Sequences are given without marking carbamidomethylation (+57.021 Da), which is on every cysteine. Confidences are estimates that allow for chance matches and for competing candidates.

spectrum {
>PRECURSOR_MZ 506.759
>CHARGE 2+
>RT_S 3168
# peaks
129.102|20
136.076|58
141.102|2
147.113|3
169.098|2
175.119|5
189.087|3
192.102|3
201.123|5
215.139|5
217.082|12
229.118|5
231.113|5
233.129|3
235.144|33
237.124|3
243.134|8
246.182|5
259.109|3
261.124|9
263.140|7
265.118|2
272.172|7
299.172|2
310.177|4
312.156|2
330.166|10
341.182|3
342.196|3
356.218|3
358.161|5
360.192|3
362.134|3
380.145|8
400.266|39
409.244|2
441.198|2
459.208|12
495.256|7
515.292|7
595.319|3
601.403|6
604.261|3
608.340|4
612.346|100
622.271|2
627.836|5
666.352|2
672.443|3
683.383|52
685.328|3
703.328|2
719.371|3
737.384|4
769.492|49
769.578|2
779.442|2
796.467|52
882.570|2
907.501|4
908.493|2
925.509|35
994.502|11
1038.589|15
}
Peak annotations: y(1) +K (147.113), y(2) +Y (310.177), y(4) +GQ (495.256), y(5) +L (608.340), y(6) +E (737.384), y(1)-H2O (129.102), y(6)-H2O (719.371), y(6)-H2O²⁺ (360.192), b(2)-NH3 (259.109), b(6)-H2O (685.328), immonium Y (136.076)
Peptide candidates:
1. QFELGQYK - very likely, 90%
Mods: none
Calculated monoisotopic mass: 1011.5025 Da
Bonds covered: 5 of 7
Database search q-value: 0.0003
Observed mass: 1011.503 Da
Stretches of unproven order: Q1-F2, G5-Q6
Likely also present: VYTDLELAPDKPR (3+, m/z 506.27): y(1) (175.119), b(2) (263.140), y(2) (272.172), y(3) (400.266), y(4) (515.292), y(5) (612.346), y(6) (683.383), y(7) (796.467), y(8) (925.509), y(9) (1038.589)

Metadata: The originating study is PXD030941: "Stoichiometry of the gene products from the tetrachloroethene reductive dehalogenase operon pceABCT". Proteolytic enzyme: trypsin. Instrument = Orbitrap Exploris 480.